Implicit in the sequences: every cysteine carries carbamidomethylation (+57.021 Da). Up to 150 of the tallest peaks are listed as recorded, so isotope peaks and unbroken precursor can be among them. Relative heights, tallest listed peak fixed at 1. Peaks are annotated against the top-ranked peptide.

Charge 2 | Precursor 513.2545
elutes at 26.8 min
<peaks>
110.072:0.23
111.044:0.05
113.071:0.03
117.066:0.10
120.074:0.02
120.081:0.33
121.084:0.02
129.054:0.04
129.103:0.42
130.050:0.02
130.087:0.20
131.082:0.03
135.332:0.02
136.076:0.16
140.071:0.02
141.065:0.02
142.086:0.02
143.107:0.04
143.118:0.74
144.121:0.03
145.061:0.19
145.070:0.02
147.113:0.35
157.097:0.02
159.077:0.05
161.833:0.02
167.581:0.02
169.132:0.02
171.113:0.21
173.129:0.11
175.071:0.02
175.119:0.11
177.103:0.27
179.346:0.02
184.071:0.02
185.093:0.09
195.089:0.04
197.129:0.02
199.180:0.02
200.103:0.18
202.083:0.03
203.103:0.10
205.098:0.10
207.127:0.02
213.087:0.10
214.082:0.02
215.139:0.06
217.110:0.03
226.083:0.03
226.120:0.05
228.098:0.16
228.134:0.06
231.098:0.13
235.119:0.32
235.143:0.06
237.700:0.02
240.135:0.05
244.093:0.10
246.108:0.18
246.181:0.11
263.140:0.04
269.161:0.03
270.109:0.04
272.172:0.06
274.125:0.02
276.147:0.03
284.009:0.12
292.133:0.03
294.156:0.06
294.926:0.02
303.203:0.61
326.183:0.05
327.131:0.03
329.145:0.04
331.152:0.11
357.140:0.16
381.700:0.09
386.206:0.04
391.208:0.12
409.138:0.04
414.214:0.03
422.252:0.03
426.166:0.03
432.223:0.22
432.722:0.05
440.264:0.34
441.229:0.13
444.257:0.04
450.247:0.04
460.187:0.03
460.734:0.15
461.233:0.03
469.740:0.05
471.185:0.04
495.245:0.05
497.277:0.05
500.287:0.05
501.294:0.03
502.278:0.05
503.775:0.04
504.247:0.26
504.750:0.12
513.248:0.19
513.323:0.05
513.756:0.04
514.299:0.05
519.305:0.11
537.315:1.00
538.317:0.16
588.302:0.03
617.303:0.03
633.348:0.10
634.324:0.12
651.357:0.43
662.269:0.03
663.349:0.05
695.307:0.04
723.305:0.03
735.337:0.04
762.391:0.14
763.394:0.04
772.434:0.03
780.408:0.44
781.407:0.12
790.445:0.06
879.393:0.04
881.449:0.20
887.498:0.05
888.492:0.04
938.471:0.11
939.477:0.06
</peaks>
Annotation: 147.113 is y1 +K, 246.181 is y2 +V, 303.203 is y3 +G, 440.264 is y4 +H, 537.315 is y5 +P, 269.161 is y5^2, 651.357 is y6 +N, 326.183 is y6^2, 780.408 is y7 +E, 881.449 is y8 +T, 441.229 is y8^2, 938.471 is y9 +G, 469.740 is y9^2, 145.061 is b2 +SG, 246.108 is b3 +T, 723.305 is b7, 879.393 is b9 +GV, 129.103 is y1-H2O, 130.087 is y1-NH3, 422.252 is y4-H2O, 762.391 is y7-H2O, 381.700 is y7-H2O^2, 432.223 is y8-H2O^2, 460.734 is y9-H2O^2, 228.098 is b3-H2O, 357.140 is b4-H2O, 471.185 is b5-H2O, 117.066 is a2, 695.307 is a7, 504.247 is p-H2O^2, 131.082 is internal-GT-CO, 141.065 is internal-GT-H2O, 157.097 is internal-GV, 159.077 is internal-GT, 195.089 is internal-HG, 203.103 is internal-TE-CO, 213.087 is internal-TE-H2O, 226.083 is internal-EN-H2O, 231.098 is internal-TE, 235.119 is internal-PH, 244.093 is internal-EN, 294.156 is internal-HGV, 391.208 is internal-PHGV, 110.072 is imm H, 432.722 is y8-H2O^2 iso1, 461.233 is y9-H2O^2 iso1, 504.750 is p-H2O^2 iso1, 538.317 is y5 iso1, 763.394 is y7-H2O iso1, 781.407 is y7 iso1, 939.477 is y9 iso1
Assignment: SGTENPHGVK
Confidence: confident
Modified residues: none
Theoretical neutral mass: 1024.4938 Da
Taxon: Homo sapiens
Precursor neutral mass: 1024.494 Da

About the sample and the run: Organism(s): Homo sapiens. Precursor fragmentation: HCD.